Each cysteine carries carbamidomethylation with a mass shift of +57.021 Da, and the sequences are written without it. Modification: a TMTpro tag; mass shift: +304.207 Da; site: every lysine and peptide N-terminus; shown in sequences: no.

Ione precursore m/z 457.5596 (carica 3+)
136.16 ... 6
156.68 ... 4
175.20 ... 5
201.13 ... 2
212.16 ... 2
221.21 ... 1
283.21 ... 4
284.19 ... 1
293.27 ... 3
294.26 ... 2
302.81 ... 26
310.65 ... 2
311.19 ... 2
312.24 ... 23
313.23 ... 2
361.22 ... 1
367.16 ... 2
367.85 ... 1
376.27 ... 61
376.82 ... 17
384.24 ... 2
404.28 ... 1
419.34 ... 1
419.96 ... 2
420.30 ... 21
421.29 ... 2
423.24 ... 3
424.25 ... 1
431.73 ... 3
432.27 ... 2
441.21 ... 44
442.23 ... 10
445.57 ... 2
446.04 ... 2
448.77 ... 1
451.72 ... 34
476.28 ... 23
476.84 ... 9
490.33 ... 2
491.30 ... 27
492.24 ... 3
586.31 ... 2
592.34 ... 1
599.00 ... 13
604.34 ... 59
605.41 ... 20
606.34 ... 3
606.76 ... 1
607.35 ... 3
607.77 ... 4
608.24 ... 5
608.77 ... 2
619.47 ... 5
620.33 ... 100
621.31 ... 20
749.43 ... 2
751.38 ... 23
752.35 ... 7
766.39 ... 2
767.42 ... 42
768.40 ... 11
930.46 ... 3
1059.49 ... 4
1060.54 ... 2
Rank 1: DAEFYEHR, 0.99
Modifications: only the fixed ones
Formula: C55[13C]7H88N14[15N]2O19
Explained intensity: 87%
Matched peaks:
mz,ion
136.16,immonium Y
156.68,y2++
175.20,y1+
302.81,y4++
312.24,y2+
367.16,y5-H2O++
376.27,y5++
384.24,b4++
420.30,b1+
421.29,b1+ isotope
423.24,y3-H2O+
431.73,y6-H2O++
441.21,y3+
442.23,y3+ isotope
451.72,prec-H2O+++
476.28,y7++
491.30,b2+
492.24,b2+ isotope
599.00,b7++
604.34,y4+
605.41,y4+ isotope
620.33,b3+
621.31,b3+ isotope
749.43,b4-H2O+
751.38,y5+
752.35,y5+ isotope
767.42,b4+
768.40,b4+ isotope
930.46,b5+
1059.49,b6+
1060.54,b6+ isotope

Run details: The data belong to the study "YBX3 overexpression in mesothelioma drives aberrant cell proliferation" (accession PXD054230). Sample origin: Homo sapiens. The sample: material: cultured cells; mixed conditions: mesothelioma patient-derived cell lines 7T, 8T, 13T and healthy primary control cells. Digested with trypsin. Mass spectrometer: Orbitrap Fusion Lumos. Fragmentation method: CID. The fragment scans are low resolution (about ±0.5 m/z).